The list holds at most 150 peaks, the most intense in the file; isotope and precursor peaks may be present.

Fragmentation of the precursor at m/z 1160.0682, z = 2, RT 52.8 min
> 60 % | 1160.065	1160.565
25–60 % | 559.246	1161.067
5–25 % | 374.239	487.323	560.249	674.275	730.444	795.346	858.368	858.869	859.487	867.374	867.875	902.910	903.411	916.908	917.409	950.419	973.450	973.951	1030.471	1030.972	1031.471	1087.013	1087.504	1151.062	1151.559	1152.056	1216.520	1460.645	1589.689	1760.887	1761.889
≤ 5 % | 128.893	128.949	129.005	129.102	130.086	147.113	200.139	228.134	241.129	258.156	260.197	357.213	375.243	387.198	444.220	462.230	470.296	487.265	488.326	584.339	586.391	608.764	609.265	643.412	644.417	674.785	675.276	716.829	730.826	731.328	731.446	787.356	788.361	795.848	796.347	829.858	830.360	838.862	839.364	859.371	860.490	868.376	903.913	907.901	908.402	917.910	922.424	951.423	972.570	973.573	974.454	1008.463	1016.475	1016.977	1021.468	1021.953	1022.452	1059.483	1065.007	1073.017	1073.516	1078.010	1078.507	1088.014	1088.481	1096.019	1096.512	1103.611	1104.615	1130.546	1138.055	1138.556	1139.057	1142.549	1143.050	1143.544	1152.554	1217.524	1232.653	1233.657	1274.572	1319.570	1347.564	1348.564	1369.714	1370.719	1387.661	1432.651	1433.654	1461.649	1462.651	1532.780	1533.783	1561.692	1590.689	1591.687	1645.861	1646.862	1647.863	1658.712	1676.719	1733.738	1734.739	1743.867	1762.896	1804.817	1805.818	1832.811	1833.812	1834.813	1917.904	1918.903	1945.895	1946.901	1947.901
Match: TREGN(+0.98)DLYHEMIESGVINLK - secure, 99%
PTMs: deamidation on N5 | Molecular formula: C99H159N27O35S | Theoretical neutral mass: 2318.1213 Da | Precursor error: +0.3 ppm | Cleavages seen: 18 of 19 | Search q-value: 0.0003 | Precursor neutral mass: 2318.122 Da
Peak identities:
129.102: y1-H2O
130.086: y1-NH3
147.113: y1
200.139: int IN-CO
228.134: int IN
241.129: b2-NH3
258.156: b2
260.197: y2
357.213: y3-NH3
374.239: y3
375.243: y3 isotope
387.198: b3
444.220: b4
470.296: y4-NH3
487.323: y4
488.326: y4 isotope
559.246: b5
560.249: b5 isotope
586.391: y5
608.764: b10 2+
609.265: b10 2+ isotope
643.412: y6
644.417: y6 isotope
674.275: b6
675.276: b6 isotope
730.444: y7
730.826: b12 2+
731.328: b12 2+ isotope
731.446: y7 isotope
787.356: b7
788.361: b7 isotope
795.346: b13 2+
795.848: b13 2+ isotope
796.347: b13 2+ 2nd isotope
829.858: b14-H2O 2+
830.360: b14-H2O 2+ isotope
838.862: b14 2+
839.364: b14 2+ isotope
858.368: b15-H2O 2+
858.869: b15-H2O 2+ isotope
859.371: b15-H2O 2+ 2nd isotope
859.487: y8
860.490: y8 isotope
867.374: b15 2+
867.875: b15 2+ isotope
868.376: b15 2+ 2nd isotope
907.901: b16-H2O 2+
908.402: b16-H2O 2+ isotope
916.908: b16 2+
917.409: b16 2+ isotope
917.910: b16 2+ 2nd isotope
922.424: a8
950.419: b8
951.423: b8 isotope
972.570: y9
973.450: b17 2+
973.573: y9 isotope
973.951: b17 2+ isotope
974.454: b17 2+ 2nd isotope
1021.468: b18-H2O 2+
1021.953: b18-NH3 2+
1022.452: b18-NH3 2+ isotope
1030.471: b18 2+
1030.972: b18 2+ isotope
1031.471: b18 2+ 2nd isotope
1078.010: b19-H2O 2+
1078.507: b19-H2O 2+ isotope
1087.013: b19 2+
1103.611: y10
1104.615: y10 isotope
1151.062: prec-H2O 2+
1151.559: prec-NH3 2+
1152.056: prec-NH3 2+ isotope
1152.554: prec-NH3 2+ 2nd isotope
1160.065: prec 2+
1160.565: prec 2+ isotope
1161.067: prec 2+ 2nd isotope
1216.520: b10
1217.524: b10 isotope
1232.653: y11
1233.657: y11 isotope
1319.570: a11
1347.564: b11
1348.564: b11 isotope
1369.714: y12
1370.719: y12 isotope
1432.651: a12
1433.654: a12 isotope
1460.645: b12
1461.649: b12 isotope
1462.651: b12 2nd isotope
1532.780: y13
1533.783: y13 isotope
1561.692: a13
1589.689: b13
1590.689: b13 isotope
1591.687: b13 2nd isotope
1645.861: y14
1646.862: y14 isotope
1647.863: y14 2nd isotope
1658.712: b14-H2O
1676.719: b14
1733.738: b15
1734.739: b15 isotope
1743.867: y15-NH3
1760.887: y15
1761.889: y15 isotope
1762.896: y15 2nd isotope
1804.817: a16
1805.818: a16 isotope
1832.811: b16
1833.812: b16 isotope
1834.813: b16 2nd isotope
1917.904: a17
1918.903: a17 isotope
1945.895: b17
1946.901: b17 isotope
1947.901: b17 2nd isotope

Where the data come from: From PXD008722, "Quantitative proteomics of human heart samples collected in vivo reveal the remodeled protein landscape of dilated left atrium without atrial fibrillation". The sample material stems from Homo sapiens. Sample conditions: material: right atrium biopsy; clinical group: mitral valve regurgitation; fraction: 1. Proteins were digested with trypsin. The measurements used Q Exactive as the mass spectrometer and HCD for fragmentation.